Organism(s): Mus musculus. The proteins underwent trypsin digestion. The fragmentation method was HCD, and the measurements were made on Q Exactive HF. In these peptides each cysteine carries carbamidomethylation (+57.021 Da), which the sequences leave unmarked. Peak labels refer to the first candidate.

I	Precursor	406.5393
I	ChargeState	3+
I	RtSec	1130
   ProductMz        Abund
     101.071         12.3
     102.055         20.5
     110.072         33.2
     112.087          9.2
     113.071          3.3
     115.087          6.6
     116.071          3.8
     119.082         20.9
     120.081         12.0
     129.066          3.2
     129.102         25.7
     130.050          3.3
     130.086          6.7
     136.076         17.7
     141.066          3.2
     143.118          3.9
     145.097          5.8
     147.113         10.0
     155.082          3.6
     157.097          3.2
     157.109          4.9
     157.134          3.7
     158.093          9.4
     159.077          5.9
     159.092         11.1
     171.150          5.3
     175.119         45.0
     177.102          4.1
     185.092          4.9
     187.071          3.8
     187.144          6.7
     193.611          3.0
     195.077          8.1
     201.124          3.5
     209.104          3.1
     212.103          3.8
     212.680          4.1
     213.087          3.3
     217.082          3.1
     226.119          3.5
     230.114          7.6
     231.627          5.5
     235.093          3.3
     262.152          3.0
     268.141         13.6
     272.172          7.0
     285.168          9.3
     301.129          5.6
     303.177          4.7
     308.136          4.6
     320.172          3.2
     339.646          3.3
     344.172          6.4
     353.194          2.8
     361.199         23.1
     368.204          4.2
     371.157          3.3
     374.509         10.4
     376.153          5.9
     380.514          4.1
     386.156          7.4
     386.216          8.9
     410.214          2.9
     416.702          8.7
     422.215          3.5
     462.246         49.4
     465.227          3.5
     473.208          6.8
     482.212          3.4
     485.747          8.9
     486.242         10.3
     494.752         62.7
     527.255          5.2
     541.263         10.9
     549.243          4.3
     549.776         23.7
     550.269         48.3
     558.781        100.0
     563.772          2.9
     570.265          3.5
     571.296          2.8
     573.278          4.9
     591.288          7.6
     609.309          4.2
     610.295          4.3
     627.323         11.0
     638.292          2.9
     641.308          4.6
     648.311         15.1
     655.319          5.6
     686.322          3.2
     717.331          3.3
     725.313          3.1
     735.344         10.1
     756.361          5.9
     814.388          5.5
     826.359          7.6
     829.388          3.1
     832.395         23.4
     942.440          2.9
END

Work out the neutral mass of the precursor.
By the relation M = (m/z − 1.00728) × 3, M is 1216.596 Da.

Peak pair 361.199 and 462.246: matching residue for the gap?
That is a gap of 101.047, so it matches threonine (T) (residue mass 101.048).

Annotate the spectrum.
y1 at 175.119, y2 at 361.199, y3 at 462.246, y3^2+ at 231.627, y4 at 591.288, y5 at 648.311, y6 at 735.344, y7 at 832.395, y7^2+ at 416.702, y8^2+ at 494.752, y9^2+ at 558.781, b2 at 230.114, b3 at 386.216, b3^2+ at 193.611, b6 at 627.323, b7 at 756.361, y1-H2O at 157.109, y1-NH3 at 158.093, y2-NH3 at 344.172, y4-H2O at 573.278, y6-H2O at 717.331, y7-H2O at 814.388, y8-H2O^2+ at 485.747, y8-NH3^2+ at 486.242, y9-H2O^2+ at 549.776, y9-NH3^2+ at 550.269, b2-H2O at 212.103, b2-NH3 at 213.087, b3-H2O at 368.204, b6-H2O at 609.309, b6-NH3 at 610.295, internal-PS-CO at 157.097, internal-GE-CO at 159.077, internal-PS at 185.092, internal-GE at 187.071, internal-QR at 285.168, internal-PSGE at 371.157, immonium Q at 101.071, immonium E at 102.055, immonium R-NH3 at 112.087, immonium W at 159.092

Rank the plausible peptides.
#1 TQRPSGETWR, probability 0.99

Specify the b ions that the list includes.
b2, b3, b6 and b7.

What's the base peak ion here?
The ion at m/z 558.781 is y9^2+, corresponding to the last 9 residues (QRPSGETWR), charge 2+.

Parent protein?
Docking protein 2 (Dok2, O70469), residues 366 to 375.

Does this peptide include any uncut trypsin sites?
Count: 0.